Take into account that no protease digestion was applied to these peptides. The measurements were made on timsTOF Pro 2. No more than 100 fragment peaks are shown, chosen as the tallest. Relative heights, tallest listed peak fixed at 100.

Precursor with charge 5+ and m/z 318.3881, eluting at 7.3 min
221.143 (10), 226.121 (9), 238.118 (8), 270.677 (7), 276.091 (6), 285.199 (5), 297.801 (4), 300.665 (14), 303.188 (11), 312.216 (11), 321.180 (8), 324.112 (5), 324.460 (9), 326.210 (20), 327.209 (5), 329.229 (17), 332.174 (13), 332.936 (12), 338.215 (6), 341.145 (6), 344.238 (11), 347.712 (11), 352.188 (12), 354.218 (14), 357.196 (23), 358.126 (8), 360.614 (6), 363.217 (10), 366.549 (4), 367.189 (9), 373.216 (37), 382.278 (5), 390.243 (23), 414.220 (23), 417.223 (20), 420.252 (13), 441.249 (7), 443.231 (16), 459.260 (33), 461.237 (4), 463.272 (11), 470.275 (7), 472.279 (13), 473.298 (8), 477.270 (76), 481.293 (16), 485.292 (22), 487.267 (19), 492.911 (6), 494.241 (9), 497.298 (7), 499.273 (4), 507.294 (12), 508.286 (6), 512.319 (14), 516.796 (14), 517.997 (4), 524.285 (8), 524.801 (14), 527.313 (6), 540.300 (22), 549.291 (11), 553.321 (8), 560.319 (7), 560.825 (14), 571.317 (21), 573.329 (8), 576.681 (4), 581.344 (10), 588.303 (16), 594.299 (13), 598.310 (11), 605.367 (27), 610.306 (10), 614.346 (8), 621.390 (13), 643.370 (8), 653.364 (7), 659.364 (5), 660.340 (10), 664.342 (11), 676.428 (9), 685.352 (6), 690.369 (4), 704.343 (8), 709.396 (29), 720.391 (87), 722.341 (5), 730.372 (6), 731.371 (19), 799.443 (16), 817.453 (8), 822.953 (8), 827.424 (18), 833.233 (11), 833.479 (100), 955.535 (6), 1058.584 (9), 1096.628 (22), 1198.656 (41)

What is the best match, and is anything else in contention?
* RKSPASKLDKSSKR (prob. 99%)

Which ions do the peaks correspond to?
390.243 (y3) | 477.270 (y4) | 605.367 (y5) | 303.188 (y5^2) | 720.391 (y6) | 833.479 (y7) | 481.293 (y8^2) | 524.801 (y9^2) | 560.319 (y10^2) | 285.199 (b2) | 1198.656 (b11) | 643.370 (b12^2) | 373.216 (y3-NH3) | 459.260 (y4-H2O) | 352.188 (y6-NH3^2) | 472.279 (y8-H2O^2) | 354.218 (b3-H2O) | 610.306 (b6-NH3) | 344.238 (a3) | 497.298 (internal-PASKL)